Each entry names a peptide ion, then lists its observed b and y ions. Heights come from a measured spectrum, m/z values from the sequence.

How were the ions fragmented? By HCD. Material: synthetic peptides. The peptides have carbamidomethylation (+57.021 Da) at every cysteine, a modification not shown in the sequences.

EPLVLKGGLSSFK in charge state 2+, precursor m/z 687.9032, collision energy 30
(147.113, 21) (y1)
(227.103, 7) (b2)
(294.181, 49) (y2)
(340.187, 16) (b3)
(381.213, 12) (y3)
(412.237, 3) (y8^2)
(439.255, 20) (b4)
(468.245, 9) (y4)
(468.779, 9) (y9^2)
(518.313, 18) (y10^2)
(552.339, 10) (b5)
(574.856, 19) (y11^2)
(581.329, 4) (y5)
(623.382, 59) (y12^2)
(638.351, 9) (y6)
(695.372, 89) (y7)
(823.467, 79) (y8)
(936.551, 100) (y9)
(1035.620, 39) (y10)
(1081.625, 2) (b11)
(1148.704, 17) (y11)

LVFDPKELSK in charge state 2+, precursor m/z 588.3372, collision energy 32
(147.113, 8) (y1)
(213.160, 33) (b2)
(234.145, 6) (y2)
(347.229, 5) (y3)
(351.213, 23) (y6^2)
(360.228, 2) (b3)
(408.727, 2) (y7^2)
(475.255, 3) (b4)
(476.271, 9) (y4)
(482.261, 19) (y8^2)
(531.795, 13) (y9^2)
(604.366, 4) (y5)
(701.419, 100) (y6)
(816.446, 19) (y7)
(829.445, 4) (b7)
(942.529, 2) (b8)
(963.515, 55) (y8)
(1029.562, 1) (b9)
(1062.583, 5) (y9)

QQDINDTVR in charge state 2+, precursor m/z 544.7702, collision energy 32
(175.119, 19) (y1)
(257.124, 5) (b2)
(274.187, 7) (y2)
(302.656, 1) (y5^2)
(359.198, 1) (y6^2)
(372.151, 2) (b3)
(375.235, 36) (y3)
(416.712, 1) (y7^2)
(480.741, 1) (y8^2)
(485.235, 1) (b4)
(490.262, 26) (y4)
(599.278, 1) (b5)
(604.305, 100) (y5)
(714.305, 1) (b6)
(717.389, 25) (y6)
(832.416, 56) (y7)
(914.421, 1) (b8)
(960.474, 4) (y8)

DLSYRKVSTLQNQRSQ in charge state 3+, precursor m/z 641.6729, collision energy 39
(147.076, 18) (y1)
(229.118, 37) (b2)
(234.108, 12) (y2)
(316.150, 9) (b3)
(390.210, 20) (y3)
(431.743, 6) (b7^2)
(475.259, 2) (b8^2)
(518.268, 41) (y4)
(632.311, 100) (y5)
(635.315, 10) (b5)
(722.903, 4) (y12^2)
(760.370, 68) (y6)
(763.410, 20) (b6)
(804.434, 15) (y13^2)
(845.455, 4) (b14^2)
(847.950, 36) (y14^2)
(862.478, 7) (b7)
(873.454, 26) (y7)
(904.492, 2) (y15^2)
(949.510, 5) (b8)
(974.501, 10) (y8)
(1050.558, 5) (b9)
(1061.533, 17) (y9)
(1160.602, 4) (y10)
(1163.642, 3) (b10)
(1288.697, 3) (y11)